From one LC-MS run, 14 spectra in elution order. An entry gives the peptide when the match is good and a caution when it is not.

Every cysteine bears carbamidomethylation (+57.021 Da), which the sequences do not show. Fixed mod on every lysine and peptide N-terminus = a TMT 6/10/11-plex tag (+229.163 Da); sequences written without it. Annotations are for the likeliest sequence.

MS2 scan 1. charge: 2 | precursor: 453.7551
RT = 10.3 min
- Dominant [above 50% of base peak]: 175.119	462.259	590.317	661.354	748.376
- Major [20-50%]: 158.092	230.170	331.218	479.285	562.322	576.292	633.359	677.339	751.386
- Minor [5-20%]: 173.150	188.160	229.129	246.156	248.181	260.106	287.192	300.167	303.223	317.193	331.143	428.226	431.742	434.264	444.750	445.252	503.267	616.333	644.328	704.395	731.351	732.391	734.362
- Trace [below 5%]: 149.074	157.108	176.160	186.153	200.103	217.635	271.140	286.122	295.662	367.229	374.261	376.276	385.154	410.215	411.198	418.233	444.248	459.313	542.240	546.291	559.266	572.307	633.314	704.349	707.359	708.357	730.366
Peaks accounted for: 175.119 y1, 246.156 y2, 317.193 y3, 590.317 b4, 661.354 b5, 732.391 b6, 157.108 y1-H2O, 158.092 y1-NH3, 229.129 y2-NH3, 300.167 y3-NH3, 572.307 b4-H2O, 562.322 a4, 633.359 a5, 704.395 a6, 444.750 prec-H2O(2+), 230.170 cleaved tag
Likeliest peptide: MASAAAR - very low

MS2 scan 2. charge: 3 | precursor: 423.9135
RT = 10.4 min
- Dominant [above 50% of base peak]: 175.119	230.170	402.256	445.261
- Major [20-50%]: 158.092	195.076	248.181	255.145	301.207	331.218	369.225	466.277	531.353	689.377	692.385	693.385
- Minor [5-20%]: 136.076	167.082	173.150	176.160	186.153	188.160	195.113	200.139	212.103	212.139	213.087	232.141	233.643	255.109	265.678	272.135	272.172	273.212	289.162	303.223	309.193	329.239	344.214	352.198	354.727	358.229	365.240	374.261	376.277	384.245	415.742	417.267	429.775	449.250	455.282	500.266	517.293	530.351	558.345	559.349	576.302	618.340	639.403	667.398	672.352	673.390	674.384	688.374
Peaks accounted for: 175.119 y1, 272.172 y2, 369.225 y3, 466.277 y4, 233.643 y4(2+), 301.207 b1, 402.256 b2, 667.398 b5, 158.092 y1-NH3, 255.145 y2-NH3, 352.198 y3-NH3, 449.250 y4-NH3, 384.245 b2-H2O, 273.212 a1, 374.261 a2, 639.403 a5, 500.266 PPAHP internal, 230.170 cleaved tag
Likeliest peptide: ATPPAHPPPR - very high

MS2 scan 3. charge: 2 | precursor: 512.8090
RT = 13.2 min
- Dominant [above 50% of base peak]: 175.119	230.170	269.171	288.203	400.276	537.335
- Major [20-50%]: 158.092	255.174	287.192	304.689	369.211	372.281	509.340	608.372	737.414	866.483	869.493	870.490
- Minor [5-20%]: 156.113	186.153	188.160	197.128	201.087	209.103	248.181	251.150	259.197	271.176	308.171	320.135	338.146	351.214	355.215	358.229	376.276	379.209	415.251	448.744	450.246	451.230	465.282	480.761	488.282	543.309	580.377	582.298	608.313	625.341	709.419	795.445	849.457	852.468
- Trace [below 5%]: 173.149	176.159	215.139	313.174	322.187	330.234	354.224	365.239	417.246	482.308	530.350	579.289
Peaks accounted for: 175.119 y1, 288.203 y2, 417.246 y3, 488.282 y4, 625.341 y5, 313.174 y5(2+), 287.192 b1, 400.276 b2, 537.335 b3, 608.372 b4, 304.689 b4(2+), 737.414 b5, 369.211 b5(2+), 158.092 y1-NH3, 271.176 y2-NH3, 608.313 y5-NH3, 259.197 a1, 372.281 a2, 509.340 a3, 580.377 a4, 709.419 a5, 201.087 AE internal, 209.103 HA internal, 251.150 LH internal, 320.135 HAE-H2O internal, 322.187 LHA internal, 338.146 HAE internal, 451.230 LHAE internal, 230.170 cleaved tag
Likeliest peptide: GLHAEIR - high

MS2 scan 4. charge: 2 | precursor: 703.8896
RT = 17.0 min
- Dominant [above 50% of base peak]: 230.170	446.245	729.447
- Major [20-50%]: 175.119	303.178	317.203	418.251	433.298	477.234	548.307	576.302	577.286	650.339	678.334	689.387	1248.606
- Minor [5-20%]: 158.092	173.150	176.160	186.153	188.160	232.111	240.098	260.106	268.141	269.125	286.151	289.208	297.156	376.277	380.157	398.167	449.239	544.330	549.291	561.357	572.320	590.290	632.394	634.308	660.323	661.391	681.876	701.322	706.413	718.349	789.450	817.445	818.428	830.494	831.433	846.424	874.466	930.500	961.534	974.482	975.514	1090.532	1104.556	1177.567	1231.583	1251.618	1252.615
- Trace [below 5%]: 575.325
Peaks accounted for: 376.277 y1, 433.298 y2, 561.357 y3, 632.394 y4, 729.447 y5, 830.494 y6, 961.534 y7, 317.203 b1, 446.245 b2, 577.286 b3, 678.334 b4, 846.424 b6, 974.482 b7, 544.330 y3-NH3, 660.323 b4-H2O, 289.208 a1, 418.251 a2, 549.291 a3, 650.339 a4, 818.428 a6, 297.156 PAQ internal, 230.170 cleaved tag
Likeliest peptide: SEMTPAQGK - very high

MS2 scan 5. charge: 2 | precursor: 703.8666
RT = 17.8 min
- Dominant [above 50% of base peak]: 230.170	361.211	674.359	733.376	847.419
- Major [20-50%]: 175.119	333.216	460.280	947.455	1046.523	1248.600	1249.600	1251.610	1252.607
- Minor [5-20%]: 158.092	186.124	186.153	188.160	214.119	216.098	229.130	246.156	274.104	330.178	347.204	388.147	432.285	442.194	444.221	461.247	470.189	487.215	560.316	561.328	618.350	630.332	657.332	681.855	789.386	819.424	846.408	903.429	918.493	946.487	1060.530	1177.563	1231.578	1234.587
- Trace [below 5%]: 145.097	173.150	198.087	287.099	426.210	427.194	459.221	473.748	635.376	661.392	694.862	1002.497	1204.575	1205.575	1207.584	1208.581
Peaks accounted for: 175.119 y1, 246.156 y2, 347.204 y3, 461.247 y4, 560.316 y5, 674.359 y6, 789.386 y7, 846.408 y8, 947.455 y9, 1046.523 y10, 361.211 b1, 460.280 b2, 561.328 b3, 618.350 b4, 733.376 b5, 847.419 b6, 946.487 b7, 1060.530 b8, 158.092 y1-NH3, 229.130 y2-NH3, 330.178 y3-NH3, 444.221 y4-NH3, 657.332 y6-NH3, 333.216 a1, 432.285 a2, 819.424 a6, 918.493 a7, 694.862 prec-H2O(2+), 186.124 NV-CO internal, 198.087 NT-H2O internal, 214.119 NV internal, 216.098 NT internal, 274.104 TGD internal, 287.099 GDN internal, 388.147 TGDN internal, 230.170 cleaved tag
Likeliest peptide: MVTGDNVNTAR - very high

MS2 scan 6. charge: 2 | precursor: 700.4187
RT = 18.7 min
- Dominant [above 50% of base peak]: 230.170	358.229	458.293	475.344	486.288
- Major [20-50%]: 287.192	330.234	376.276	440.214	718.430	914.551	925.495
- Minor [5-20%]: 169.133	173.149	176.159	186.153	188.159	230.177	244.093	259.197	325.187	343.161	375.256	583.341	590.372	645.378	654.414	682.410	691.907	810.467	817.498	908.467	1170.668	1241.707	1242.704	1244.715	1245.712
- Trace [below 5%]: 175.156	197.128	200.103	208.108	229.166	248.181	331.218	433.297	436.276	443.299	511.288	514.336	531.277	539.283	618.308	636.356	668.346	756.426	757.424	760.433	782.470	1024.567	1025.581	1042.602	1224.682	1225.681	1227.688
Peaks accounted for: 376.276 y1, 475.344 y2, 590.372 y3, 718.430 y4, 817.498 y5, 914.551 y6, 1042.602 y7, 287.192 b1, 358.229 b2, 486.288 b3, 583.341 b4, 682.410 b5, 810.467 b6, 925.495 b7, 1024.567 b8, 1025.581 y7-NH3, 908.467 b7-NH3, 259.197 a1, 330.234 a2, 458.293 a3, 654.414 a5, 782.470 a6, 691.907 prec-NH3(2+), 169.133 PV-CO internal, 197.128 PV internal, 200.103 AQ internal, 244.093 QD internal, 325.187 QPV internal, 343.161 VQD internal, 440.214 PVQD internal, 539.283 PVQDV internal, 230.170 cleaved tag
Likeliest peptide: GAQPVQDVK - very high

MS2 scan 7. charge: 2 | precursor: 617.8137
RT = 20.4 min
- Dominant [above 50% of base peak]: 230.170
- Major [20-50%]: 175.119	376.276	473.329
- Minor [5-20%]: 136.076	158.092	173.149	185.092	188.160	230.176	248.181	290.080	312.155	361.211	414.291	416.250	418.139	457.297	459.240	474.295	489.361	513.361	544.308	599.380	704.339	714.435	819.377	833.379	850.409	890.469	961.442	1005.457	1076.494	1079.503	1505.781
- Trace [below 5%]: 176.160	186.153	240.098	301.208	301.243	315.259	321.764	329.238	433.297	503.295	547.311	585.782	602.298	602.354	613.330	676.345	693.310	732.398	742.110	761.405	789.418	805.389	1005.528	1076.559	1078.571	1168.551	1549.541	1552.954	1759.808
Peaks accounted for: 175.119 y1, 819.377 y6, 416.250 b1, 544.308 b2, 704.339 b3, 833.379 b4, 961.442 b5, 158.092 y1-NH3, 676.345 a3, 805.389 a4, 230.170 cleaved tag
Likeliest peptide: WQCEQVR - moderate

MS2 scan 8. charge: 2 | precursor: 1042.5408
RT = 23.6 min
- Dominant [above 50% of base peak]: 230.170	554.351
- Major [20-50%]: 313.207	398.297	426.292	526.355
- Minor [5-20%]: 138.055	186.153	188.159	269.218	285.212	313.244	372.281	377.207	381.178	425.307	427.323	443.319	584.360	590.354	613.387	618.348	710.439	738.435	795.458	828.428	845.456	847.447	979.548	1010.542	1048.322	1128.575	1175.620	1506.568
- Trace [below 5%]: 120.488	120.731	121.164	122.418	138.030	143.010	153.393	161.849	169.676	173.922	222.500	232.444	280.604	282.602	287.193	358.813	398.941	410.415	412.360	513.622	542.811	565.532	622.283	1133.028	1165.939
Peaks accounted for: 845.456 y5, 1128.575 y8, 377.207 b1, 618.348 b3, 828.428 y5-NH3, 426.292 b2-CH4SO, 554.351 b3-CH4SO, 738.435 b5-CH4SO, 795.458 b6-CH4SO, 1175.620 b10-CH4SO, 590.354 a3, 1010.542 prec-CH4SO(2+), 230.170 cleaved tag
Likeliest peptide: M(ox)LQPSGPPADKPEEN - high

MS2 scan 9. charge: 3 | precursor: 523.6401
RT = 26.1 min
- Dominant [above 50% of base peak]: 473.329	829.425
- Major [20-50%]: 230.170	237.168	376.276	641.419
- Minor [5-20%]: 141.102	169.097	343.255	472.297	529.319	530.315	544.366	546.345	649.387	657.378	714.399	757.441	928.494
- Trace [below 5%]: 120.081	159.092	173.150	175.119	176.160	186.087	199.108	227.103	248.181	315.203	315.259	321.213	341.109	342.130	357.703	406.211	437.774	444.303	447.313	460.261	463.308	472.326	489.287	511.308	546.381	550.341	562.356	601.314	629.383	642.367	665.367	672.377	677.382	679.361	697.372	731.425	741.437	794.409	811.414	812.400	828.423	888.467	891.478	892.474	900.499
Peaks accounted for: 376.276 y1, 473.329 y2, 237.168 y2(2+), 544.366 y3, 641.419 y4, 321.213 y4(2+), 343.255 b1, 472.297 b2, 529.319 b3, 657.378 b4, 714.399 b5, 829.425 b6, 928.494 b7, 511.308 b3-H2O, 697.372 b5-NH3, 811.414 b6-H2O, 812.400 b6-NH3, 315.259 a1, 444.303 a2, 629.383 a4, 900.499 a7, 141.102 PA-CO internal, 169.097 PA internal, 186.087 GQ internal, 230.170 cleaved tag
Likeliest peptide: LEGQGDVPAPK - very high

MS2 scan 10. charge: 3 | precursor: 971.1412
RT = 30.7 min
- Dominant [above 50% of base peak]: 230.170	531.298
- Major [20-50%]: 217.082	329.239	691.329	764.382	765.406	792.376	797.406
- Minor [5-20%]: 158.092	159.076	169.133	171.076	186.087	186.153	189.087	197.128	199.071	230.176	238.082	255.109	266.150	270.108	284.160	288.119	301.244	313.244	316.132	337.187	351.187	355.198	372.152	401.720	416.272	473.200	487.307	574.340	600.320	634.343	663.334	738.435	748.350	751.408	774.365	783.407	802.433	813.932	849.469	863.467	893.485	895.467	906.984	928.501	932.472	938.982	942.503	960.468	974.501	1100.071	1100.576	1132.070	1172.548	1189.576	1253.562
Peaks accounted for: 329.239 b1, 416.272 b2, 531.298 b3, 691.329 b4, 792.376 b5, 960.468 b7, 797.406 b10(2+), 895.467 b12(2+), 938.982 b13(2+), 974.501 b14(2+), 1132.070 b17(2+), 159.076 y2-H2O, 288.119 y3-H2O, 774.365 b5-H2O, 1172.548 b9-CH4SO, 301.244 a1, 663.334 a4, 764.382 a5, 932.472 a7, 266.150 PVS-H2O internal, 284.160 PVS internal, 316.132 PAM(ox) internal, 355.198 PVSA internal, 372.152 DANA internal, 634.343 M(ox)EK internal, 802.433 PAM(ox)EK internal, 230.170 cleaved tag
Likeliest peptide: VSDCTPAM(ox)EKPVSAVTDANASEAS - high

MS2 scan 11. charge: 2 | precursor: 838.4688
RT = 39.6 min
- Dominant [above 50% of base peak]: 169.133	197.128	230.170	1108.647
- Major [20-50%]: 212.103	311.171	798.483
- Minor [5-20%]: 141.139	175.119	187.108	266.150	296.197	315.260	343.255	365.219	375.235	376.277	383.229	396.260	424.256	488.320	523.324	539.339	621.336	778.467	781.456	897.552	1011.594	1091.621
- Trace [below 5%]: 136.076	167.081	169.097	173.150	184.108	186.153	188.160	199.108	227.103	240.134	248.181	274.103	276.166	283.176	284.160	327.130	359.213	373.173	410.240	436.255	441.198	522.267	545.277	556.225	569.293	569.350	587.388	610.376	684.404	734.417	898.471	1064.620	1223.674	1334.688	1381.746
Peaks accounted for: 376.277 y1, 539.339 y2, 610.376 y3, 778.467 y5, 343.255 b1, 569.350 b3, 898.471 b6, 315.260 a1, 136.076 imm Y, 230.170 cleaved tag
Likeliest peptide: LPEVDDPAAYK - high

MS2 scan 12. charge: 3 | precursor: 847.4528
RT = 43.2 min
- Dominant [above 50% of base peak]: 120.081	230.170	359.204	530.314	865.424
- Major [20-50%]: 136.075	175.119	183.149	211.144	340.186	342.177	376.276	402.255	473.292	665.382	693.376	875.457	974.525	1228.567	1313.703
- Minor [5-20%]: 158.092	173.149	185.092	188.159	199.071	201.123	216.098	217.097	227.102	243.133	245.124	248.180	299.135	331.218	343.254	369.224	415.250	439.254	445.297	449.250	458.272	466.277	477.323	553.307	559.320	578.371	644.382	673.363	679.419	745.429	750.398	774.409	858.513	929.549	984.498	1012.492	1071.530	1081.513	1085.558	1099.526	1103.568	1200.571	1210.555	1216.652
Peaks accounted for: 175.119 y1, 369.224 y3, 466.277 y4, 553.307 y5, 343.254 b1, 644.382 b4, 745.429 b5, 858.513 b6, 929.549 b7, 158.092 y1-NH3, 449.250 y4-NH3, 230.170 cleaved tag
Likeliest peptide: LVSDTLAEESSQQGTLVSPPPR - high
Probable co-eluting peptide: TAAGYGDFSEPLEVTTNTVPSR/3 at m/z 847.76, with 359.204 y3, 402.255 b2, 458.272 y4, 473.292 b3, 530.314 b4, 559.320 y5, 673.363 y6, 693.376 b5, 750.398 b6, 774.409 y7, 865.424 b7, 875.457 y8, 974.525 y9, 1012.492 b8, 1099.526 b9, 1103.568 y10, 1216.652 y11, 1228.567 b10, 1313.703 y12

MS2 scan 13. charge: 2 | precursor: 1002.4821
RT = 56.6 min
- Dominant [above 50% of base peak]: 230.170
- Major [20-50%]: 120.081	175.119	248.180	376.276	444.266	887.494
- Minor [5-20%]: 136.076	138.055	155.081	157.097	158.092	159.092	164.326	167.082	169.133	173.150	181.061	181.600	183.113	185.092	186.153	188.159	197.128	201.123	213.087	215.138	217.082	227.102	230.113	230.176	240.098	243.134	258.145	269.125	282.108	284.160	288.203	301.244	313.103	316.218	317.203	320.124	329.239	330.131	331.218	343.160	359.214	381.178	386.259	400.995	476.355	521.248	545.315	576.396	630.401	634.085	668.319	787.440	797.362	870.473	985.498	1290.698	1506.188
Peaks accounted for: 175.119 y1, 521.248 y5, 668.319 y6, 797.362 y7, 329.239 b1, 444.266 b2, 545.315 b3, 787.440 b5, 158.092 y1-NH3, 870.473 b6-H2O, 301.244 a1, 320.124 FGD internal, 120.081 imm F, 230.170 cleaved tag
Likeliest peptide: VDTLETFGDEFSGMAR - high

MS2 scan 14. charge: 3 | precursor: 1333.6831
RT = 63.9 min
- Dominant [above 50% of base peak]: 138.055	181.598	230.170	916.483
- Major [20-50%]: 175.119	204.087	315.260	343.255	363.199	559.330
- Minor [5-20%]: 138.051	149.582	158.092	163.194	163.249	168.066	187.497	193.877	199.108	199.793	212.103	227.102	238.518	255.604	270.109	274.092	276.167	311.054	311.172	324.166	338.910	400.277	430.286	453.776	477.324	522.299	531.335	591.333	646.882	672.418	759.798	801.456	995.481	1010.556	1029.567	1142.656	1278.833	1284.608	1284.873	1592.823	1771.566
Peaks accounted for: 175.119 y1, 276.167 y2, 363.199 y3, 995.481 y8, 343.255 b1, 430.286 b2, 559.330 b3, 672.418 b4, 801.456 b5, 916.483 b6, 1029.567 b7, 1142.656 b8, 158.092 y1-NH3, 315.260 a1, 531.335 a3, 311.172 VPN internal, 230.170 cleaved tag
Likeliest peptide: LSELEDLLPSRPEVPNVIGETEEVELQEFDSTR - high

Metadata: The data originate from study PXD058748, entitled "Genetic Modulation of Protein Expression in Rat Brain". Material from Rattus norvegicus was analysed. Experimental condition: material: whole brain. Protease for the digest: trypsin. Data were collected with HCD fragmentation on Orbitrap Fusion.